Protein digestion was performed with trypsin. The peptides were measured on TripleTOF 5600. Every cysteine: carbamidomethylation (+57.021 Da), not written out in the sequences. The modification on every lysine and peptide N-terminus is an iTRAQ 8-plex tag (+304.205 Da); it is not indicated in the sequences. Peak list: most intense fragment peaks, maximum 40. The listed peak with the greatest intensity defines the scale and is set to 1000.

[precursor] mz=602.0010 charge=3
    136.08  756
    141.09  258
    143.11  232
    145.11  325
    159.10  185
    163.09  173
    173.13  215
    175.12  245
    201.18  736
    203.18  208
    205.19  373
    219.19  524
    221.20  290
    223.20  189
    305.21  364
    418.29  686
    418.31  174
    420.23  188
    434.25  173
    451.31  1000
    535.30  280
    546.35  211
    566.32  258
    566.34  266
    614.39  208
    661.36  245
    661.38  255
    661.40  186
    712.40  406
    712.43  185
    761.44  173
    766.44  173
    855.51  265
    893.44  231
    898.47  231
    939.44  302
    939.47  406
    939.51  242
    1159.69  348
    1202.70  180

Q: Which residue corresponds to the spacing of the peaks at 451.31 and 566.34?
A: A difference of 115.03 is observed; it matches aspartate (D), residue mass 115.03.

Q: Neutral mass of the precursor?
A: Using (m/z − 1.00728) × 3, the mass is 1802.981 Da.

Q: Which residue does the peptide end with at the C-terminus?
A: Lysine [K].

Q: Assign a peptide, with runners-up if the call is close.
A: IQDYDVSLDK, 0.99

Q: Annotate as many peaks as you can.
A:
| m/z | ion |
|---|---|
| 136.08 | imm. Y |
| 305.21 | tag ion |
| 418.29 | b1 |
| 451.31 | y1 |
| 546.35 | b2 |
| 566.34 | y2 |
| 661.38 | b3 |
| 939.47 | b5 |

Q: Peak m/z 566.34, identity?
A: The m/z 566.34 peak is y2, meaning the last 2 residues (DK), charge 1+.

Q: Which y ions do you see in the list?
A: y1 and y2.

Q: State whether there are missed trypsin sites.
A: No missed cleavages.

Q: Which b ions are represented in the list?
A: b1, b2, b3 and b5.